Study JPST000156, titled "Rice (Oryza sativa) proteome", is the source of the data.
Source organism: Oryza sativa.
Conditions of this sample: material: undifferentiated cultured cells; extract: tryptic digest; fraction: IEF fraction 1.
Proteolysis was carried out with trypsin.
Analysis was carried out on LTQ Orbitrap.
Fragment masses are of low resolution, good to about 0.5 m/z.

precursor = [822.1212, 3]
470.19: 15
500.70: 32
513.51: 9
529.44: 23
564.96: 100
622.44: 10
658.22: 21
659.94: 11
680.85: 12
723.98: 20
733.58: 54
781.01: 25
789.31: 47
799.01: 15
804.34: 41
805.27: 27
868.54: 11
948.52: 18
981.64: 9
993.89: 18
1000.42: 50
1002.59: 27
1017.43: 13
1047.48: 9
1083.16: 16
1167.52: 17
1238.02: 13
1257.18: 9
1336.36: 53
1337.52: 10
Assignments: {"1000.42": "y10", "500.70": "y10(2+)", "564.96": "y11(2+)", "799.01": "y15(2+)", "948.52": "y18(2+)", "1047.48": "y20(2+)", "1083.16": "y21(2+)", "470.19": "b5", "868.54": "b9", "981.64": "b10", "1017.43": "b19(2+)", "622.44": "b7-H2O", "723.98": "b14-H2O(2+)", "659.94": "b13-H2O(2+) or y19-H2O(3+)"}
Sequence: DALAVVAEVLQQVKPEEITGVAGK - high, 90%
Chemical formula: C109H186N28O36
Matched intensity: 45%
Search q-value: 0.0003
Protein's organism: Oryza sativa
Precursor neutral mass: 2463.342 Da
Residues whose order the peaks leave open: D1-L3, A7-V9, Q11-V13, P15-T19, G20-K24